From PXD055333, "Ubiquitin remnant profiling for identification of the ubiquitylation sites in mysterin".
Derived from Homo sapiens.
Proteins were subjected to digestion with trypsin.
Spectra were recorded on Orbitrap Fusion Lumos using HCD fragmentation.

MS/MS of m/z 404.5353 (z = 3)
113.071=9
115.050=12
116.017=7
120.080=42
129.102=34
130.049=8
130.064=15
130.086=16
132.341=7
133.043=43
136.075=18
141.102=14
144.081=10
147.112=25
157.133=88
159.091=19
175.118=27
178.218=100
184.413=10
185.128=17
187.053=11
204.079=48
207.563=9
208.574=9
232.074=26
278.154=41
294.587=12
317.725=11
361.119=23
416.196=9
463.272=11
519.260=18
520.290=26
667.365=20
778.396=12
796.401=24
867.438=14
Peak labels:
| m/z | ion |
|---|---|
| 147.112 | y_1 |
| 278.154 | y_2 |
| 520.290 | y_3 |
| 667.365 | y_4 |
| 796.401 | y_5 |
| 867.438 | y_6 |
| 185.128 | b_2 |
| 416.196 | b_4 |
| 129.102 | y_1-H2O |
| 130.086 | y_1-NH3 |
| 778.396 | y_5-H2O |
| 157.133 | a_2 |
| 361.119 | int(C[Carbamidomethyl]AE) |
| 519.260 | int(EFK[GG]) |
| 120.080 | imm F |
| 133.043 | imm C(cam) |
Assignment: ALC[Carbamidomethyl]AEFK[GG]MK - 99%
Modifications: carbamidomethylation on C3 and a diglycine remnant of ubiquitin on K7 | Molecular formula: C52H86N14O15S2 | Calculated monoisotopic mass: 1210.5838 Da | Intensity explained: 54% | Protein match: Translation initiation factor eIF2B subunit gamma (EIF2B3, Q9NR50) | Residues the ladder does not order: A1-L2